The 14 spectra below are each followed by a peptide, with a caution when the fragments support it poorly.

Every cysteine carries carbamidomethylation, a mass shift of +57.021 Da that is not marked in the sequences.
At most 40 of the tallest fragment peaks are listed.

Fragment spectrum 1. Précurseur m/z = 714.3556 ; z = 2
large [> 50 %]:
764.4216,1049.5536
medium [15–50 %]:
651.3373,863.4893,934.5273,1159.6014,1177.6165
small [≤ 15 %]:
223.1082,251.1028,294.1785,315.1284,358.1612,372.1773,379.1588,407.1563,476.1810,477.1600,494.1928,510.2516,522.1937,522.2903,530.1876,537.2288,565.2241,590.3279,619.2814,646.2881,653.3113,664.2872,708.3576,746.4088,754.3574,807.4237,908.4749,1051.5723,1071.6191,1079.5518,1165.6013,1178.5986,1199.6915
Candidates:
1. SYQDAVLEDIFK - 99%
Precursor error: -1.0 ppm
Bonds covered: 8 of 11
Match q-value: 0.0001
Protein's organism: Homo sapiens
Measured neutral mass: 1426.697 Da
Order taken from the database: S1-Y2, D9-I10, F11-K12
What each peak is:
223.1082 a2
251.1028 b2
294.1785 y2
315.1284 internal-QDA
358.1612 internal-LED
379.1588 b3
407.1563 internal-YQD
476.1810 b4-18
477.1600 b4-17
494.1928 b4
522.2903 y4
537.2288 a5
565.2241 b5
646.2881 b6-18
651.3373 y5
664.2872 b6
746.4088 y6-18
764.4216 y6
863.4893 y7
934.5273 y8
1049.5536 y9
1159.6014 y10-18
1177.6165 y10

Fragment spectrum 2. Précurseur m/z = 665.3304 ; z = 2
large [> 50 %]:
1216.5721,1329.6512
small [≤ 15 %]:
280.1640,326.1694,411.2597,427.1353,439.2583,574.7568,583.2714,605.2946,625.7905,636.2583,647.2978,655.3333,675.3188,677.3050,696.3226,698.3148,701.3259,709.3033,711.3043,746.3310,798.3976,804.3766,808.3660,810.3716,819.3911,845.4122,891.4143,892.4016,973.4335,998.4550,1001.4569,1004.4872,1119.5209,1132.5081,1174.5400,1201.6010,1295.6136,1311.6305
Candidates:
1. LPDLSEAAEQEK - 99%
Precursor error: +0.2 ppm
Bonds covered: 6 of 11
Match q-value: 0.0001
Protein's organism: Homo sapiens
Measured neutral mass: 1328.646 Da
Order taken from the database: A7-K12
What each peak is:
326.1694 b3
411.2597 a4
439.2583 b4
655.3333 b6
675.3188 y6
804.3766 y7
891.4143 y8
1004.4872 y9
1119.5209 y10
1216.5721 y11
1329.6512 p

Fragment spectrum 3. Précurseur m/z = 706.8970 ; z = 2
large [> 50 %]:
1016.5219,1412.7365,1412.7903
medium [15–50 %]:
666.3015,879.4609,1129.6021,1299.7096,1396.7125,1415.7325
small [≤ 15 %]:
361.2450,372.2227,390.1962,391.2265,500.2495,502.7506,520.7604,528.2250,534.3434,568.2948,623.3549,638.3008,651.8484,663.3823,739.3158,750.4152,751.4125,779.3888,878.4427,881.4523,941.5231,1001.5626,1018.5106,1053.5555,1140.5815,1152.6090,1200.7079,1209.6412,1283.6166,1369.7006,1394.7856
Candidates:
1. IGILHENFQTLK - 99%
Precursor error: -2.1 ppm
Bonds covered: 6 of 11
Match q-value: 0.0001
Protein's organism: Homo sapiens
Measured neutral mass: 1411.779 Da
Order taken from the database: G2-I3, N7-Q9, T10-K12
What each peak is:
361.2450 y3
500.2495 y8-17^2+
528.2250 internal-HENF
534.3434 b5
568.2948 b10-18^2+
663.3823 b6
750.4152 y6
879.4609 y7
1016.5219 y8
1129.6021 y9
1299.7096 y11
1412.7903 p

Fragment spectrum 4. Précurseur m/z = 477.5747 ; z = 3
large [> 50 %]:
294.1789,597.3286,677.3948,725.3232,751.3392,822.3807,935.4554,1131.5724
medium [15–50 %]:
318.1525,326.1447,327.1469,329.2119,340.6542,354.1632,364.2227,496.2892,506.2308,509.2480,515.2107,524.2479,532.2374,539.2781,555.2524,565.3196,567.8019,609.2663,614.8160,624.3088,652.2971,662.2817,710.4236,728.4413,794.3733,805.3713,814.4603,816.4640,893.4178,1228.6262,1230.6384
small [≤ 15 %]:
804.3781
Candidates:
1. MAPSETHGAAAIFK - 90%
Precursor error: -0.1 ppm
Bonds covered: 5 of 13
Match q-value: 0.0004
Protein's organism: Homo sapiens
Measured neutral mass: 1429.702 Da
Order taken from the database: M1-A2, S4-T6, G8-I12, F13-K14
What each peak is:
294.1789 y2
614.8160 y12^2+
677.3948 y7
814.4603 y8
1131.5724 y11
1228.6262 y12

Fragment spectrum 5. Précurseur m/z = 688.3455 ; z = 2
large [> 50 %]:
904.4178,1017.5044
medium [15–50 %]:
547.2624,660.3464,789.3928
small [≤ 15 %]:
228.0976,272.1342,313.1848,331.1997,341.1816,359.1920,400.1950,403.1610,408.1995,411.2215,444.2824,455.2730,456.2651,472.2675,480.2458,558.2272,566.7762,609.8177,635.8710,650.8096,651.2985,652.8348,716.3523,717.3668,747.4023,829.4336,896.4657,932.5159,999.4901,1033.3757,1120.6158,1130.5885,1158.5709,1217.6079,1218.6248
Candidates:
1. MARLDPSQAMQK - 65%
2. other - 35%
Measured neutral mass: 1374.676 Da
What each peak is:
359.1920 b3
472.2675 b4
789.3928 y7
904.4178 y8
999.4901 y9-18
1017.5044 y9

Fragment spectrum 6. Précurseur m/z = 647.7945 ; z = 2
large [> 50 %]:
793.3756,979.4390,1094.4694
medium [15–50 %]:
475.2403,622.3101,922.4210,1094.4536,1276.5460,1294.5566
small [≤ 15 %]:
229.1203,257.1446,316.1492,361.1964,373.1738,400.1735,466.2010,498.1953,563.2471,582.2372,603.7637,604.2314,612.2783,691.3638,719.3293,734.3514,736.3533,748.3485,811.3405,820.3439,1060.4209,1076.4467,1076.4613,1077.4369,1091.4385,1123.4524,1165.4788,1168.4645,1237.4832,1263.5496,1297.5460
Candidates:
1. SLDGEGNFNWR - 99%
Precursor error: +0.5 ppm
Bonds covered: 8 of 10
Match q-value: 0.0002
Protein's organism: Homo sapiens
Measured neutral mass: 1293.574 Da
Order taken from the database: S1-L2, W10-R11
What each peak is:
229.1203 internal-LD
316.1492 b3
361.1964 y2
373.1738 b4
475.2403 y3
622.3101 y4
719.3293 y5-17
736.3533 y5
793.3756 y6
820.3439 b8
922.4210 y7
979.4390 y8
1076.4613 y9-18
1077.4369 y9-17
1094.4694 y9

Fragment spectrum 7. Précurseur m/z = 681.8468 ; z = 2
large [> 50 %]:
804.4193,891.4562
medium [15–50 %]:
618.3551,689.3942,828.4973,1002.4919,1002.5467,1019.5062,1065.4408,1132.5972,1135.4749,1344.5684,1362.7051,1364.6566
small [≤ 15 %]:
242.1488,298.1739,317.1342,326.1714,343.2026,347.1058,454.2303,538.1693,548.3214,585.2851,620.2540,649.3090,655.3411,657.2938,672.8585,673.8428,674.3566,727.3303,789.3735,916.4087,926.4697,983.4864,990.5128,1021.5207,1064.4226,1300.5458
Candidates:
1. ETLQSDAASLATR - 99%
Precursor error: +0.3 ppm
Bonds covered: 6 of 12
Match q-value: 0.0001
Protein's organism: Homo sapiens
Measured neutral mass: 1361.679 Da
Order taken from the database: E1-T2, A8-R13
What each peak is:
242.1488 internal-LQ
326.1714 b3-18
454.2303 b4-18
618.3551 y6
689.3942 y7
727.3303 b7-18
804.4193 y8
891.4562 y9
1002.4919 y10-17
1019.5062 y10
1132.5972 y11

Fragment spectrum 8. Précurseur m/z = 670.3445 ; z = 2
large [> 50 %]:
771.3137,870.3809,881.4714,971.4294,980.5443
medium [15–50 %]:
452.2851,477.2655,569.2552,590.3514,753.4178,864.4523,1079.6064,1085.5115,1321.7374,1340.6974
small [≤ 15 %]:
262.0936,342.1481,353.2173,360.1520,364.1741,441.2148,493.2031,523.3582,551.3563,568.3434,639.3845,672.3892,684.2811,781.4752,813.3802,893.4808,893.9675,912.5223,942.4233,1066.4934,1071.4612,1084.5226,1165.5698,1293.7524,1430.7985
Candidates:
1. EMVVQYISATAK - 90%
Precursor error: -8.1 ppm
Bonds covered: 6 of 11
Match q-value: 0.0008
Protein's organism: Homo sapiens
Measured neutral mass: 1338.674 Da
Order taken from the database: E1-M2, S8-K12
What each peak is:
342.1481 b3-18
360.1520 b3
441.2148 b4-18
477.2655 y5
590.3514 y6
753.4178 y7
864.4523 y8-17
881.4714 y8
980.5443 y9
1079.6064 y10

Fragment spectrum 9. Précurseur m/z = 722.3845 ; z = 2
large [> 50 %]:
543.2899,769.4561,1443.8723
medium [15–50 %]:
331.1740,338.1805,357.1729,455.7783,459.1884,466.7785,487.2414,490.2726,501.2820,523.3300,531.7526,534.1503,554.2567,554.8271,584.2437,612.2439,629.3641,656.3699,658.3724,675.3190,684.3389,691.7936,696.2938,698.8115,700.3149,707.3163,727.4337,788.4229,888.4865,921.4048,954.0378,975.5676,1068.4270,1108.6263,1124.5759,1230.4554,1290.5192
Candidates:
1. MGFPEIILPGDVR - 90%
Precursor error: -3.3 ppm
Bonds covered: 4 of 12
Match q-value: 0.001
Protein's organism: Homo sapiens
Measured neutral mass: 1442.754 Da
Order taken from the database: M1-F3, P4-I6, P9-R13
What each peak is:
543.2899 y5
554.8271 y10^2+
656.3699 y6
675.3190 b6
769.4561 y7
1108.6263 y10

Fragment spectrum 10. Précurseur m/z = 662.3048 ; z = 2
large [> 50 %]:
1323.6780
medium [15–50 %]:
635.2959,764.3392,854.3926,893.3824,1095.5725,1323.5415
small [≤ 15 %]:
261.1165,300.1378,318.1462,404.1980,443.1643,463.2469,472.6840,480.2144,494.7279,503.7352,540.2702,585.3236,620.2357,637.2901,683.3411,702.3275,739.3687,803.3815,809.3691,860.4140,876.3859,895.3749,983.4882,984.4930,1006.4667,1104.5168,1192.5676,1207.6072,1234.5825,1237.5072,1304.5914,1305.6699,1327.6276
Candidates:
1. MSVIEEGDCKR - 99%
Precursor error: -0.6 ppm
Bonds covered: 6 of 10
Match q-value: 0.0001
Protein's organism: Homo sapiens
Measured neutral mass: 1322.595 Da
Order taken from the database: S2-V3, G7-D8, C9-R11
What each peak is:
300.1378 b3-18
318.1462 b3
463.2469 y3
494.7279 y8-18^2+
503.7352 y8^2+
635.2959 y5
764.3392 y6
893.3824 y7
1006.4667 y8
1192.5676 y10

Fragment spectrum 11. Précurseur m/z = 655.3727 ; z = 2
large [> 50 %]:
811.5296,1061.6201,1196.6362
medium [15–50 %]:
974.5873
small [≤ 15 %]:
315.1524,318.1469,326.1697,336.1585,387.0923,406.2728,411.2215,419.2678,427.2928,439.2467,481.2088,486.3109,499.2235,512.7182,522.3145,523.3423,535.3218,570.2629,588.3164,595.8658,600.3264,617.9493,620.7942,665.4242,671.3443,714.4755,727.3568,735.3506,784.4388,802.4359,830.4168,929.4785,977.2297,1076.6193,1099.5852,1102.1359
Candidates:
1. TFSYPLDLLLK - 90%
Precursor error: -1.6 ppm
Bonds covered: 4 of 10
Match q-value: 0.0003
Protein's organism: Homo sapiens
Measured neutral mass: 1308.731 Da
Order taken from the database: T1-F2, L6-K11
What each peak is:
318.1469 b3-18
326.1697 internal-PLD
336.1585 b3
406.2728 y7^2+
481.2088 b4-18
499.2235 b4
522.3145 y9-18^2+
665.4242 internal-PLDLLL
714.4755 y6
811.5296 y7
974.5873 y8
1061.6201 y9

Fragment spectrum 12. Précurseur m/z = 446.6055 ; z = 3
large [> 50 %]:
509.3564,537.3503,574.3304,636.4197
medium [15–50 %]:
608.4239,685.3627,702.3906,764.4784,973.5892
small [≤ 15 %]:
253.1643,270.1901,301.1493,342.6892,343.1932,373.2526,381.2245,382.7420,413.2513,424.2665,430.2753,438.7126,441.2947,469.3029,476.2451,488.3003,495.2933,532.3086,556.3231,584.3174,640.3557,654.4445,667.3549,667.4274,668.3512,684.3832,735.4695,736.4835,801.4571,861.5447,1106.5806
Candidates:
1. IRPQLRTAGLGR - 60%
2. other - 40%
Measured neutral mass: 1336.795 Da
What each peak is:
253.1643 b2-17
270.1901 b2
382.7420 b6^2+
413.2513 y8-18^2+
424.2665 b7-18^2+
488.3003 b9-18^2+
556.3231 y6-18
574.3304 y6
764.4784 b6

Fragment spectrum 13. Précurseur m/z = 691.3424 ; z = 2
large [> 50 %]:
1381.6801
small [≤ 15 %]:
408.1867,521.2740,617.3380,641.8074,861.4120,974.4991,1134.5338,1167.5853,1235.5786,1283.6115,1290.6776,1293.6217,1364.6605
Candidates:
1. VDVFREDLCTK - 99%
Precursor error: -0.4 ppm
Bonds covered: 7 of 10
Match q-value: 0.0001
Protein's organism: Homo sapiens
Measured neutral mass: 1380.670 Da
Order taken from the database: V3-R5, E6-D7
What each peak is:
408.1867 y3
521.2740 y4
617.3380 b5
641.8074 y10^2+
861.4120 b7
974.4991 b8
1134.5338 b9
1167.5853 y9
1235.5786 b10
1381.6801 p

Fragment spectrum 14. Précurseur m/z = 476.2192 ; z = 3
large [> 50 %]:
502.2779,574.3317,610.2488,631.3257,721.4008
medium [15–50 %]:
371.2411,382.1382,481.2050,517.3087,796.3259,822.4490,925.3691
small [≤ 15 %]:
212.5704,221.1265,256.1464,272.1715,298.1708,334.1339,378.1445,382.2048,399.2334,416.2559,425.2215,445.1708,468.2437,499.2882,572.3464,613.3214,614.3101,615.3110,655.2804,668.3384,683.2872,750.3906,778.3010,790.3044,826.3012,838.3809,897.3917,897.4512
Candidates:
1. VDHEEWEMVPR - 99%
Precursor error: +0.7 ppm
Bonds covered: 6 of 10
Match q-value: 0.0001
Protein's organism: Homo sapiens
Measured neutral mass: 1425.636 Da
Order taken from the database: V1-E4, P10-R11
What each peak is:
272.1715 y2
371.2411 y3
382.1382 internal-DHE
445.1708 internal-EEW
481.2050 b4
502.2779 y4
610.2488 b5
613.3214 y5-18
631.3257 y5
655.2804 y10-18^2+
796.3259 b6
925.3691 b7

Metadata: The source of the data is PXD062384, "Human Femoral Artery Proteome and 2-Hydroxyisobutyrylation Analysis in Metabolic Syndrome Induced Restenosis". Sample: Homo sapiens. Proteolysis was carried out with trypsin. Run on timsTOF Pro. Multiply charged fragments may be listed at their singly charged m/z, since the data were charge-deconvoluted.